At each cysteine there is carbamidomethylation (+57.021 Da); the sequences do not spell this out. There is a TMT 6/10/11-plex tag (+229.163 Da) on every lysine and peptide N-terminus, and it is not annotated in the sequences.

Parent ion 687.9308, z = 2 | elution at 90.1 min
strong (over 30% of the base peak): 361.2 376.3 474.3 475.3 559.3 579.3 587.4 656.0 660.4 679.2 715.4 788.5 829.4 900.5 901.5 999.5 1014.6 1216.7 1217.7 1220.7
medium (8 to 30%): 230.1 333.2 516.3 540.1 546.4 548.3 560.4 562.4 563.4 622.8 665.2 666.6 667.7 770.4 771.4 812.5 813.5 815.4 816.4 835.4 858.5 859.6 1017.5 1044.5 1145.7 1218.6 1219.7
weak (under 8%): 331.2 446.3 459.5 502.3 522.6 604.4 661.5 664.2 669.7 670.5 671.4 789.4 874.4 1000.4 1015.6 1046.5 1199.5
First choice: MLLQNAVK [near certain]
Modifications: only the fixed ones
Chemical formula: C56[13C]8H113N13[15N]2O15S
Calculated monoisotopic mass: 1373.8470 Da
Organism: Homo sapiens
Neutral mass: 1373.847 Da
Order not shown by the fragments: none
Peak annotations: prec-H2O^2 679.2; y_1 376.3; b_3 587.4; y_5 788.5; y_6 901.5; b_2 474.3; b_7 999.5; y_7 1014.6; y_4 660.4; b_6 900.5; b_1 361.2; y_2 475.3; b_4 715.4; a_3 559.3; b_5 829.4; y_3 546.4; y_5-NH3 771.4; a_1 333.2; y_5-H2O 770.4; b_5-NH3 812.5; y_5 isotope 789.4; b_7 isotope 1000.4; y_4^2 331.2; y_7 isotope 1015.6; y_4 isotope 661.5; a_2 446.3

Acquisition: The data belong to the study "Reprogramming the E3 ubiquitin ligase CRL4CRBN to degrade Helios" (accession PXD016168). Species of origin: Homo sapiens. Conditions of this sample: run type: fraction series; strain: Jurkat; material: cells; health: T-cell acute lymphoblastic leukemia cell line; time: 4 hours; tmt channels: vehicle (DMSO) x3, ALV1 1 µM, ALV2 1 µM; fraction: 4. The proteins underwent trypsin digestion. MS instrument: Orbitrap Fusion Lumos | fragmentation: CID. Low-resolution MS/MS; allow 0.5 m/z on fragment masses.